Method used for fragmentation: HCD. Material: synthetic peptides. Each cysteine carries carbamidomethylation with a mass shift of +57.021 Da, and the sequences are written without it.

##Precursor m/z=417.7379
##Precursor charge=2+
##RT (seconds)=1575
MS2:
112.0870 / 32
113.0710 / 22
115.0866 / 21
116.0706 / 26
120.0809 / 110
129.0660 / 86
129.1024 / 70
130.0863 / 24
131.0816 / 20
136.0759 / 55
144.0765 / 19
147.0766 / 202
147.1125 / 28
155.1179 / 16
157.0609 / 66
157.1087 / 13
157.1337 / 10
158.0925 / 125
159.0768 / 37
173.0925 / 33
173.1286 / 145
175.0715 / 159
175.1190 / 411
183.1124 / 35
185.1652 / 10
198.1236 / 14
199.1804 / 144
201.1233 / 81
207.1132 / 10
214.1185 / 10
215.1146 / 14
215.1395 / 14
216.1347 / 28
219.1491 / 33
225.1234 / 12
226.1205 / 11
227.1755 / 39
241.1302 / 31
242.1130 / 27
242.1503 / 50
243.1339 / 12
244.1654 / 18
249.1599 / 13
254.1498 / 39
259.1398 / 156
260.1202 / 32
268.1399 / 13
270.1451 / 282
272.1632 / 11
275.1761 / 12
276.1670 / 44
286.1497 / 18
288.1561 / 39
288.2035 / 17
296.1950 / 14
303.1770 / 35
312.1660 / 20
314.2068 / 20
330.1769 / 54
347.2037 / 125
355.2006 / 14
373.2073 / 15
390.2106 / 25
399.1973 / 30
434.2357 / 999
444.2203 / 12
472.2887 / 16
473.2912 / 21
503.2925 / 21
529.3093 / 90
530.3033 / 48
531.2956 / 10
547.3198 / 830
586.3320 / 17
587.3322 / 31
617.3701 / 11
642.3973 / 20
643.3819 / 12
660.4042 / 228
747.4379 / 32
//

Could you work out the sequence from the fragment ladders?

For the precursor at m/z 417.7379 in charge state 2+, the neutral mass is 833.461 Da.

Beginning at water plus a proton (19.018), read the y ions from the C-terminus:
y1 175.1190: +156.1012 = R
y2 276.1670: +101.0480 = T
y3 347.2037: +71.0367 = A
y4 434.2357: +87.0320 = S
y5 547.3198: +113.0841 = L/I
y6 660.4042: +113.0844 = L/I
y7 747.4379: +87.0337 = S
MH+ - last y ion: 87.03 = S

The b ladder begins at 1.007 (a proton) and is read from the N-terminus:
b2 175.0715: +174.0642 = tentatively S + S
b3 288.1561: +113.0846 = L/I

The peptide matched here is SSLLSATR; its mass is calculated as 833.461 Da. The masses do not tell L from I, so that choice is not read from the ladders.

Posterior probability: 99%
Peak labels:
175.1190  y1
276.1670  y2
347.2037  y3
434.2357  y4
547.3198  y5
660.4042  y6
747.4379  y7
175.0715  b2
288.1561  b3
157.1087  y1-18
158.0925  y1-17
259.1398  y2-17
330.1769  y3-17
529.3093  y5-18
642.3973  y6-18
643.3819  y6-17
157.0609  b2-18
270.1451  b3-18
147.0766  a2
131.0816  int. SA-28
159.0768  int. SA
173.0925  int. AT
173.1286  int. SL-28
183.1124  int. SL-18
199.1804  int. LL-28
201.1233  int. SL
227.1755  int. LL
254.1498  int. LSA-18
272.1632  int. LSA
296.1950  int. SLL-18
314.2068  int. SLL
373.2073  int. LSAT
112.0870  Imm-R-17